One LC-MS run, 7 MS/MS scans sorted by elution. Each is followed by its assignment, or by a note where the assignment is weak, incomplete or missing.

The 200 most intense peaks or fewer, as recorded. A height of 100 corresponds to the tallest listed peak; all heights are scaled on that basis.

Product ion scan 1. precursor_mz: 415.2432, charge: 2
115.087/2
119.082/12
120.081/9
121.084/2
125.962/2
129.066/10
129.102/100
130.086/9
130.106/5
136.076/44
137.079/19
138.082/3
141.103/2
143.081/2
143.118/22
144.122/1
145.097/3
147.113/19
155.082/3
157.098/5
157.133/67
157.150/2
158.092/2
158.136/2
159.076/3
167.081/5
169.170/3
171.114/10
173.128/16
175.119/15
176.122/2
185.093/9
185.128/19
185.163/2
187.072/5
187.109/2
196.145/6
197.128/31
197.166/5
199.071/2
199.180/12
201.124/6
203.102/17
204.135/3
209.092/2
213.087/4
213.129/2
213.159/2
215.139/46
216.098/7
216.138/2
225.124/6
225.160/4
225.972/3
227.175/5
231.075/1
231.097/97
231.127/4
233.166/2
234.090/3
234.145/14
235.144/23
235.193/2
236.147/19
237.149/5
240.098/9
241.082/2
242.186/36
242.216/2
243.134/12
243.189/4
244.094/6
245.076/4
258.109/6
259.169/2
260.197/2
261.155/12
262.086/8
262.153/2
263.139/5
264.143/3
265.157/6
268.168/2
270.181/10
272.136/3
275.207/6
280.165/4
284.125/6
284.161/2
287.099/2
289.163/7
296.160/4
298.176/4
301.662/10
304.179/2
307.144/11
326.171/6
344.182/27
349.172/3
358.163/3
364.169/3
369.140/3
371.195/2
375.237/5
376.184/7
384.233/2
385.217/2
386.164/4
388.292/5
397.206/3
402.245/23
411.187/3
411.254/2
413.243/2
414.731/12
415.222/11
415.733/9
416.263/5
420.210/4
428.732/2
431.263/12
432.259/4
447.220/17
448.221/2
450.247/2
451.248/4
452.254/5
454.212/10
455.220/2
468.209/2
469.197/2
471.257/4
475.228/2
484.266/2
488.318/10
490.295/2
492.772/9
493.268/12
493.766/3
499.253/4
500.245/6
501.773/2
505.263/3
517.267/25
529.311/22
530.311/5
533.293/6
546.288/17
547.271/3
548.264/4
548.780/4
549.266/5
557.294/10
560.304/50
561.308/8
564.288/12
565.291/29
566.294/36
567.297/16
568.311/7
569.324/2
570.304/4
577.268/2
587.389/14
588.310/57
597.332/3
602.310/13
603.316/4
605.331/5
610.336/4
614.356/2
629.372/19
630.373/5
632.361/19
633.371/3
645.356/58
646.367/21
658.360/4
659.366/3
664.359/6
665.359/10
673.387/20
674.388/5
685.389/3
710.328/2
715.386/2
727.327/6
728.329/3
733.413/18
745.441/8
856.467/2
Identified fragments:
147.113,y1
204.135,y2
261.155,y3
376.184,y4
447.220,y5
560.304,y6
673.387,y7
157.098,b2
270.181,b3
569.324,b6
130.086,y1-NH3
187.109,y2-NH3
665.359,b8-H2O
129.102,a2
242.186,a3
130.106,a2 13C
243.189,a3 13C
448.221,y5 13C
561.308,y6 13C
674.388,y7 13C
Assignment: VGILADGGK - probable, 85%
Elemental formula: C36H64N10O12; Error: +1.6 ppm; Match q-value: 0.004

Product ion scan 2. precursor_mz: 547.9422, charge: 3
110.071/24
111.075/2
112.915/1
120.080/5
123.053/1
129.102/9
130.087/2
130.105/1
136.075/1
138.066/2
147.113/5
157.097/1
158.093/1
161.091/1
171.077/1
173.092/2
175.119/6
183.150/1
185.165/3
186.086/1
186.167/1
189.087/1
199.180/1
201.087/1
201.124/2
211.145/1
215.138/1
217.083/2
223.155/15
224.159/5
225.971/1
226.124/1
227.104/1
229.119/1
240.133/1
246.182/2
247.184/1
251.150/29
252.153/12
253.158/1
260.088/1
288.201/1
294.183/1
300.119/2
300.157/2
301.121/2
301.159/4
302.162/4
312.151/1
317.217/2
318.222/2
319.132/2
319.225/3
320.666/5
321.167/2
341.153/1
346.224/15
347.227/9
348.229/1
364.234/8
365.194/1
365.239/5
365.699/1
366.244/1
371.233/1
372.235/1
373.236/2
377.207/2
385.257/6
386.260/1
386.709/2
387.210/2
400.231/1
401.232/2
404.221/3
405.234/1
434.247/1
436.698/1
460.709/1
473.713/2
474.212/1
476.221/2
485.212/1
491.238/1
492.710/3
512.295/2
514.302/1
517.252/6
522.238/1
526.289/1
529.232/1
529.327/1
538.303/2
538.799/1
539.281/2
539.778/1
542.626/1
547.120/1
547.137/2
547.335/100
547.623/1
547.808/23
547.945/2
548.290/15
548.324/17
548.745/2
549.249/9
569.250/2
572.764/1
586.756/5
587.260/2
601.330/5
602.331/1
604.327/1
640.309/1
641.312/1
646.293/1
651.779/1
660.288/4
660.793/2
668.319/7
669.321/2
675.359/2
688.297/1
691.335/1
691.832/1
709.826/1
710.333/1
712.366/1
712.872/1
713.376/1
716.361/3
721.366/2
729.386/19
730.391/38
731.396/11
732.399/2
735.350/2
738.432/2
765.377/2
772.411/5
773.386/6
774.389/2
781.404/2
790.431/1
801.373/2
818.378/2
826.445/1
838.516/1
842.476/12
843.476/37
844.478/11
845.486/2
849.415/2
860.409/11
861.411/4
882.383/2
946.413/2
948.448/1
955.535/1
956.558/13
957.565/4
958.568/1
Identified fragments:
175.119,y1
288.201,y2
385.257,y3
514.302,y4
601.330,y5
716.361,y6
773.386,y7
860.409,y8
157.097,b2
569.250,b5
668.319,b6
781.404,b7
158.093,y1-NH3
240.133,b3-CH4SO
129.102,a2
110.071,immonium H
111.075,immonium H 13C
130.105,a2 13C
386.260,y3 13C
602.331,y5 13C
669.321,b6 13C
774.389,y7 13C
861.411,y8 13C
Assignment: GVM[Oxidation]HQVLSGDSEPLR selected as M+1 - confident, 98%
Elemental formula: C68H113N21O24S; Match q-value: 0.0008

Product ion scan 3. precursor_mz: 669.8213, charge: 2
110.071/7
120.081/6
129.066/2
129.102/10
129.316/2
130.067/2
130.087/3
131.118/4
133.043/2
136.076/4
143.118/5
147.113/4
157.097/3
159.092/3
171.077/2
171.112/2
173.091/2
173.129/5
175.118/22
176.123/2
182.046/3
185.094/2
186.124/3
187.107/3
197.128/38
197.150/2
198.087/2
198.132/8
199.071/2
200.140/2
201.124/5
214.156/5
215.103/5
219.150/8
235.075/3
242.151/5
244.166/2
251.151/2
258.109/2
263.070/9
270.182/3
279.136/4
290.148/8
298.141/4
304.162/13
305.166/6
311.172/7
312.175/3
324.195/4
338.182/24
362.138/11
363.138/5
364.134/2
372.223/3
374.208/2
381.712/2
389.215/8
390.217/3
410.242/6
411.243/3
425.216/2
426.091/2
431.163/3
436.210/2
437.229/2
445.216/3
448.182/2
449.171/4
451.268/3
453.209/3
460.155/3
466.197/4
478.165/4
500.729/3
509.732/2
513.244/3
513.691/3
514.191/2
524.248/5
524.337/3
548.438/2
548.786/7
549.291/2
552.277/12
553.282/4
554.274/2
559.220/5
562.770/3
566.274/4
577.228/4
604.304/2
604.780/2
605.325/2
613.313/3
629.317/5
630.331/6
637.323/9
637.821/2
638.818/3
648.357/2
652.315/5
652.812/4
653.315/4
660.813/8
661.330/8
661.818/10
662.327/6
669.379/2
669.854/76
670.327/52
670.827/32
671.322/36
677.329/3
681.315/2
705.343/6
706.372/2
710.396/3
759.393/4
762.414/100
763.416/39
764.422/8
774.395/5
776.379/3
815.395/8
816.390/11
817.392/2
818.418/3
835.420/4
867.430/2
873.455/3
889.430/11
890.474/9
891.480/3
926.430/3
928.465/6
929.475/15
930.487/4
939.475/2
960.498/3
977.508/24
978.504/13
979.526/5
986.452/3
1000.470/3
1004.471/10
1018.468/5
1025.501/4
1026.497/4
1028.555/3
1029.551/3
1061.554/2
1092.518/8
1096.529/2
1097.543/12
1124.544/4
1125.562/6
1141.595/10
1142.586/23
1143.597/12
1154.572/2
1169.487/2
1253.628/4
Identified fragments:
175.118,y1
290.148,y2
389.215,y3
552.277,y4
762.414,y6
381.712,y6^2+
890.474,y7
977.508,y8
1124.544,y9
562.770,y9^2+
215.103,b2
362.138,b3
449.171,b4
577.228,b5
873.455,y7-NH3
437.229,y7-NH3^2+
298.141,b3-CH4SO
431.163,b4-H2O
559.220,b5-H2O
187.107,a2
637.821,precursor-CH4SO^2+
660.813,precursor-H2O^2+
374.208,internal-PLY
136.076,immonium Y
176.123,y1 13C
363.138,b3 13C
390.217,y3 13C
553.282,y4 13C
763.416,y6 13C
764.422,y6 13C2
891.480,y7 13C
978.504,y8 13C
Assignment: VDM[Oxidation]SQPLYVDR - confident, 99%
Elemental formula: C57H91N15O20S; Error: -0.4 ppm; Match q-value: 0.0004

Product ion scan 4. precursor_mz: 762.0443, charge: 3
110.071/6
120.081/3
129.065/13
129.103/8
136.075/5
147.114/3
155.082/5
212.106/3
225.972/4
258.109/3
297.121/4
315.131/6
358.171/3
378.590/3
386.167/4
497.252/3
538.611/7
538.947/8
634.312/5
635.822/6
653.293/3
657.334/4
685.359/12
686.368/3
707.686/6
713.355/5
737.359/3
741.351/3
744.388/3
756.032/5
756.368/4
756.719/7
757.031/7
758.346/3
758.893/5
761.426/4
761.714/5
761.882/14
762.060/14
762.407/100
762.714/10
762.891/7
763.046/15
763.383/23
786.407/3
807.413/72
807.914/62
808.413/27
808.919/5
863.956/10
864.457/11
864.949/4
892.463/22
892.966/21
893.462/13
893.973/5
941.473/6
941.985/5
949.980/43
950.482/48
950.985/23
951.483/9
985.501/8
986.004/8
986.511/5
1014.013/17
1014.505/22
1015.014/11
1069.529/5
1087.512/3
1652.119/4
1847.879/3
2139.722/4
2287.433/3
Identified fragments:
685.359,y7
635.822,y11^2+
758.893,y13^2+
807.413,y14^2+
863.956,y15^2+
892.463,y16^2+
949.980,y17^2+
985.501,y18^2+
1014.013,y19^2+
129.065,b2
258.109,b3
315.131,b4
386.167,b5
941.473,y17-NH3^2+
1069.529,y20-H2O^2+
297.121,b4-H2O
653.293,b8-H2O
358.171,a5
756.032,precursor-H2O^3+
155.082,internal-PG
110.071,immonium H
120.081,immonium F
136.075,immonium Y
686.368,y7 13C
756.368,precursor-H2O^3+ 13C
807.914,y14^2+ 13C
808.413,y14^2+ 13C2
808.919,y14^2+ 13C3
864.457,y15^2+ 13C
892.966,y16^2+ 13C
893.462,y16^2+ 13C2
950.482,y17^2+ 13C
950.985,y17^2+ 13C2
951.483,y17^2+ 13C3
986.004,y18^2+ 13C
986.511,y18^2+ 13C2
Assignment: GAEGAN[Deamidated]GLPFVEYHRPPGTTGR - probable, 90%
Elemental formula: C100H150N30O32; Error: +3.4 ppm; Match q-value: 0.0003

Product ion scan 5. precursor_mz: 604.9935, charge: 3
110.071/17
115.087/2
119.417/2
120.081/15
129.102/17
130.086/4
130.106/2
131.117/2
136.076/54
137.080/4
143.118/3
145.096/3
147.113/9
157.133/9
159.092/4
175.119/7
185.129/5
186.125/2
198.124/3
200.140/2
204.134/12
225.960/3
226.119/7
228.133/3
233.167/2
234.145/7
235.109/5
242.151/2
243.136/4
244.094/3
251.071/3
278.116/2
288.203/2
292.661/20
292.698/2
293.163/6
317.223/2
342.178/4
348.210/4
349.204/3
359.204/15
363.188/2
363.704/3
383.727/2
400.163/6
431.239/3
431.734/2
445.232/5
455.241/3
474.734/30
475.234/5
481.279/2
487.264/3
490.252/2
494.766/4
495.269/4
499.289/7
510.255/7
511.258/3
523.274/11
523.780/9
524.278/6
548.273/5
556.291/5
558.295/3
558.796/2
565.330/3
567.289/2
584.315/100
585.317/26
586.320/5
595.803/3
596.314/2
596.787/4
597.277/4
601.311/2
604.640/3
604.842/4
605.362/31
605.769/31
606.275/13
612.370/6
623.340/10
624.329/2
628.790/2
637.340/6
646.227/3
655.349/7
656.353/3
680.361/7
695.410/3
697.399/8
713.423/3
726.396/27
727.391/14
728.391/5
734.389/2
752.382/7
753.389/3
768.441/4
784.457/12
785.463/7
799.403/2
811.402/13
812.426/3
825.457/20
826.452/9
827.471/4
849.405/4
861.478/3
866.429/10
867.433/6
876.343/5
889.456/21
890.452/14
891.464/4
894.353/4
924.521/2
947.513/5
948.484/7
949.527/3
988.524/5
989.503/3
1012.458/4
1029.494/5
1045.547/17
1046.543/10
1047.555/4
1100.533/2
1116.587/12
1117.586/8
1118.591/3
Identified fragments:
175.119,y1
359.204,y3
487.264,y4
584.315,y5
292.661,y5^2+
697.399,y6
349.204,y6^2+
768.441,y7
825.457,y8
924.521,y9
455.241,b3
556.291,b4
655.349,b5
726.396,b6
363.704,b6^2+
889.456,b7
445.232,b7^2+
988.524,b8
494.766,b8^2+
1045.547,b9
523.274,b9^2+
1116.587,b10
342.178,y3-NH3
567.289,y5-NH3
637.340,b5-H2O
233.167,a2
157.133,internal-AL-CO
185.129,internal-AL
198.124,internal-PQ-CO
226.119,internal-PQ
228.133,internal-VGA
235.109,internal-AY
242.151,internal-GAL
110.071,immonium H
120.081,immonium F
136.076,immonium Y
137.080,immonium Y 13C
293.163,y5^2+ 13C
495.269,b8^2+ 13C
523.780,b9^2+ 13C
524.278,b9^2+ 13C2
585.317,y5 13C
586.320,y5 13C2
656.353,b5 13C
890.452,b7 13C
1046.543,b9 13C
1047.555,b9 13C2
1117.586,b10 13C
1118.591,b10 13C2
Assignment: IFH[Carbamidomethyl]TVAYVGALPQPSR - possible, 45%; alternatively [Carbamidomethyl]-IFHTVAYVGALPQPSR - unlikely, 25%
The peaks do not settle the modification site.

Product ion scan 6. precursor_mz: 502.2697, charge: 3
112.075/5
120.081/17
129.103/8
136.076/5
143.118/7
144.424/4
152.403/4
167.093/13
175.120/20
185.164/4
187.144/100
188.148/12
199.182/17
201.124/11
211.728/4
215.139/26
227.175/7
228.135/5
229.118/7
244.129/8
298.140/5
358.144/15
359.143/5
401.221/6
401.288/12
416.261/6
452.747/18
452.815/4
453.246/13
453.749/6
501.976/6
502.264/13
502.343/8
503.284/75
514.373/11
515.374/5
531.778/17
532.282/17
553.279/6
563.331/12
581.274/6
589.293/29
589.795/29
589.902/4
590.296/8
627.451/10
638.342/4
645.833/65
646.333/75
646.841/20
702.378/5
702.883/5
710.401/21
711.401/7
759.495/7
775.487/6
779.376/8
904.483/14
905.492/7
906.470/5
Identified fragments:
175.120,y1
416.261,y3
563.331,y4
710.401,y5
904.483,y6
452.747,y6^2+
531.778,y8^2+
589.293,y9^2+
645.833,y10^2+
702.378,y11^2+
215.139,b2
187.144,a2
199.182,internal-LL-CO
201.124,internal-LD-CO
227.175,internal-LL
229.118,internal-LD
120.081,immonium F
188.148,a2 13C
453.246,y6^2+ 13C
453.749,y6^2+ 13C2
532.282,y8^2+ 13C
589.795,y9^2+ 13C
590.296,y9^2+ 13C2
646.333,y10^2+ 13C
702.883,y11^2+ 13C
711.401,y5 13C
905.492,y6 13C
Assignment: TLLDSAH[Carbamidomethyl]FFIQR - probable, 90%
Elemental formula: C69H105N19O19; Error: +2.6 ppm; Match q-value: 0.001

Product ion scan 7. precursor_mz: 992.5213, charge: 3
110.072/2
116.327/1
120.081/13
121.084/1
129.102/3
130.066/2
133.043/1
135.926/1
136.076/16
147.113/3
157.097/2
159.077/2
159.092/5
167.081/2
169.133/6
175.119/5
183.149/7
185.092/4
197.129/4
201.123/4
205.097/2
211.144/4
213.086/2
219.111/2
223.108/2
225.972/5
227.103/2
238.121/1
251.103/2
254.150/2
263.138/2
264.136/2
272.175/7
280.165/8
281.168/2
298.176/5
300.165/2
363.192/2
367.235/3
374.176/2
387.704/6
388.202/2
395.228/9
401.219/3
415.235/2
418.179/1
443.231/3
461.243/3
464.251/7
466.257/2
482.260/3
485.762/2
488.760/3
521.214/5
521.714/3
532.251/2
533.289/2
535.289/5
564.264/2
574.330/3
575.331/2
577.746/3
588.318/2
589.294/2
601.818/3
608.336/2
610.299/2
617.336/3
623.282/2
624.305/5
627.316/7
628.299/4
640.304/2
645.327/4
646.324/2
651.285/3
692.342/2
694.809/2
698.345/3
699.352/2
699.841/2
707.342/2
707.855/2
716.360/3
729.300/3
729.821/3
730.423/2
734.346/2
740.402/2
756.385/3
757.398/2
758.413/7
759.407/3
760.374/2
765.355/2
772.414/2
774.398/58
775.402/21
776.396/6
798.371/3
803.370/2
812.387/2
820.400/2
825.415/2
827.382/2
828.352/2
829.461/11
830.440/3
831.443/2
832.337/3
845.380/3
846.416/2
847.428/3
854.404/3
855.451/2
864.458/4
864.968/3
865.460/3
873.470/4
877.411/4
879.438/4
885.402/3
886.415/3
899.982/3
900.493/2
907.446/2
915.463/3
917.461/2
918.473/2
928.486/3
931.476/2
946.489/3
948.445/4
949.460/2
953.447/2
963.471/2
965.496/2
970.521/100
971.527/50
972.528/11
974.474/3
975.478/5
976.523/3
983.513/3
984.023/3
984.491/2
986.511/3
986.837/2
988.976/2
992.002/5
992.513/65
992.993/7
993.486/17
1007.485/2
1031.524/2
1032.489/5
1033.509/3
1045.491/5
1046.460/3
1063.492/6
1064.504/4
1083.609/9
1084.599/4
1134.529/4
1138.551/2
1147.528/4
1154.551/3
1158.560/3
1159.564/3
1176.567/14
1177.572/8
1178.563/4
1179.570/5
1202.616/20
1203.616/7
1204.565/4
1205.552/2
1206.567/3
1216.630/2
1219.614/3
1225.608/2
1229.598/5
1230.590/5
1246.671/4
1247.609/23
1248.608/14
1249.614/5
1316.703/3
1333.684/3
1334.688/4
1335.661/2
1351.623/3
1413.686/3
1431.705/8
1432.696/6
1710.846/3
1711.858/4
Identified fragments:
147.113,y1
363.192,y3
533.289,y5
774.398,y8
387.704,y8^2+
873.470,y9
970.521,y10
485.762,y10^2+
1083.609,y11
1246.671,y12
1333.684,y13
772.414,y15^2+
864.458,y17^2+
899.982,y18^2+
401.219,b3
845.380,b8
1063.492,b10
1176.567,b11
1247.609,b12
1431.705,b14
129.102,y1-H2O
756.385,y8-H2O
855.451,y9-H2O
828.352,b8-NH3
1046.460,b10-NH3
1158.560,b11-H2O
1229.598,b12-H2O
1413.686,b14-H2O
1710.846,b17-H2O
272.175,a2
1219.614,a12
986.511,precursor-NH3^3+
157.097,internal-PS-CO
167.081,internal-PS-H2O
169.133,internal-PV-CO
183.149,internal-PI-CO
185.092,internal-PS
197.129,internal-PV
201.123,internal-IS
211.144,internal-PI
219.111,internal-FA
223.108,internal-SY-CO
251.103,internal-SY
254.150,internal-VPG
280.165,internal-SPI-H2O
298.176,internal-SPI
395.228,internal-PSPI
461.243,internal-PISY
482.260,internal-PSPIS
645.327,internal-PSPISY
120.081,immonium F
136.076,immonium Y
159.092,immonium W
121.084,immonium F 13C
281.168,internal-SPI-H2O 13C
388.202,y8^2+ 13C
775.402,y8 13C
971.527,y10 13C
972.528,y10 13C2
986.837,precursor-NH3^3+ 13C
1064.504,b10 13C
1159.564,b11-H2O 13C
1177.572,b11 13C
1230.590,b12-H2O 13C
1248.608,b12 13C
1249.614,b12 13C2
1334.688,y13 13C
1432.696,b14 13C
1711.858,b17-H2O 13C
Assignment: WITSGDGQFALAPSPISYIPVPGSGLTDK selected as M+1 - probable, 90%
Elemental formula: C137H208N32O42; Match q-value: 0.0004

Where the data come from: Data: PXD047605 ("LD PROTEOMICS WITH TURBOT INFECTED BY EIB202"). Taxon: Scophthalmus maximus. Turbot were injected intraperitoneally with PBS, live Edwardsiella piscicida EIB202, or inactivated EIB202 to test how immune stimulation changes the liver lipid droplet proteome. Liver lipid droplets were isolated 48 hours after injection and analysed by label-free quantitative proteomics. Enzyme: trypsin. Setup: Q Exactive HF, HCD.